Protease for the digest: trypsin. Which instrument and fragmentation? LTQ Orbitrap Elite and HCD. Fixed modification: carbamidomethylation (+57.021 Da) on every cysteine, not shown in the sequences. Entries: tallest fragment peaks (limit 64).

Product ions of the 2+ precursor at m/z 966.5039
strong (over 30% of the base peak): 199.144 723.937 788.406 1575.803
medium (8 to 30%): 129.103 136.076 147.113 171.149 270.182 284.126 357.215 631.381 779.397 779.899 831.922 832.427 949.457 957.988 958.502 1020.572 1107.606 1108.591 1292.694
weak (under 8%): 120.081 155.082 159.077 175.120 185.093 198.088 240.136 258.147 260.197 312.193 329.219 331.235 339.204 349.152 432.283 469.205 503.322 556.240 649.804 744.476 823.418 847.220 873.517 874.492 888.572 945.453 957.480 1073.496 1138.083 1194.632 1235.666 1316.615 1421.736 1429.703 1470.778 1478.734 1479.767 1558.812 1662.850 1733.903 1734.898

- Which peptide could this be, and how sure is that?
  1. VVASPGEGQSFELQATAIK	almost certain

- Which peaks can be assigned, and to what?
    147.113 y1
  260.197 y2
  331.235 y3
  432.283 y4
  503.322 y5
  631.381 y6
  873.517 y8
  1020.572 y9
  1107.606 y10
  1235.666 y11
  1292.694 y12
  1421.736 y13
  1478.734 y14
  1575.803 y15
  788.406 y15++
  1662.850 y16
  831.922 y16++
  199.144 b2
  270.182 b3
  357.215 b4
  1429.703 b14
  129.103 y1-H2O
  779.397 y15-H2O++
  779.899 y15-NH3++
  823.418 y16-NH3++
  339.204 b4-H2O
  171.149 a2
  329.219 a4
  957.988 prec-NH3++
  155.082 internal PG
  159.077 internal AS
  185.093 internal SP
  240.136 internal VAS-H2O
  258.147 internal VAS
  284.126 internal PGE
  469.205 internal PGEGQ
  556.240 internal PGEGQS
  120.081 imm F
  832.427 y16++ 13C